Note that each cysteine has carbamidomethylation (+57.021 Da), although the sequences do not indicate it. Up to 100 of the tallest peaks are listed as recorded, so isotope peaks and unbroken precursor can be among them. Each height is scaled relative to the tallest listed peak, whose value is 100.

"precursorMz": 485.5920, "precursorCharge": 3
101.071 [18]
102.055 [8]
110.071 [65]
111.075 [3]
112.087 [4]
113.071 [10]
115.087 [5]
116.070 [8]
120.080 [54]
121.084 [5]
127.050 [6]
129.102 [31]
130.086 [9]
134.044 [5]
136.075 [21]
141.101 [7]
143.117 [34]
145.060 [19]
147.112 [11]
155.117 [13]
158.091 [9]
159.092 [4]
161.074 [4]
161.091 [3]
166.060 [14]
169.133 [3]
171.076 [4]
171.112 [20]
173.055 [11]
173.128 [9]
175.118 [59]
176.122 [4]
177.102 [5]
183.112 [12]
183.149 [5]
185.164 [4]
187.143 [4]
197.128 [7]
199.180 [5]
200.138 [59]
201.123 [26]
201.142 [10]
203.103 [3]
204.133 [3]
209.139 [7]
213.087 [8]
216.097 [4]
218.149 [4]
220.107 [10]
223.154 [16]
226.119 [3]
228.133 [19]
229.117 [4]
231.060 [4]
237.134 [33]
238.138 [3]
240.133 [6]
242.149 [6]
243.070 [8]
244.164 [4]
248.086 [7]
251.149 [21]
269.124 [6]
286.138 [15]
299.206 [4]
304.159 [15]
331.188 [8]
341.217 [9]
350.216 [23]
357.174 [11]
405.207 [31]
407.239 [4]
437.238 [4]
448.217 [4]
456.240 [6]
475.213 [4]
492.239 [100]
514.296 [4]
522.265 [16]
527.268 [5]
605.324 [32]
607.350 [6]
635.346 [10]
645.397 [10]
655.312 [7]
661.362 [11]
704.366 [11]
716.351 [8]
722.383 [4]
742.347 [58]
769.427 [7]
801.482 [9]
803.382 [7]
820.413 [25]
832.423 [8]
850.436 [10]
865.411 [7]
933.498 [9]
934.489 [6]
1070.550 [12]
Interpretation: DGLVHISQLSTER
Probability: 0.99
Mods: none
Elemental formula: C61H103N19O22
Theoretical neutral mass: 1453.7525 Da
Precursor mass error: +1.1 ppm
Share of listed intensity explained: 43%
Bond coverage: 11 of 12
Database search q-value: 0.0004
Order not fixed by the main ion series: D1-G2
Annotated peaks: imm Q 101.071, imm E 102.055, imm H 110.071, imm H isotope 111.075, imm R-NH3 112.087, a2 145.060, y1-NH3 158.091, b2 173.055, y1 175.118, y1 isotope 176.122, b3 286.138, y2 304.159, LVH internal 350.216, y3 405.207, GLVH internal 407.239, y4-NH3 475.213, y4 492.239, b5 522.265, y9-NH3++ 527.268, y5 605.324, a6 607.350, b6 635.346, y12-H2O++ 661.362, b7-H2O 704.366, y6-NH3 716.351, b7 722.383, y7-NH3 803.382, y7 820.413, b8-H2O 832.423, b8 850.436, y8 933.498, y9 1070.550

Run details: Digest: trypsin. For these measurements the instrument was Q Exactive. Peaks come from MaxQuant's processed lists, in which most multiply charged fragments are given as 1+.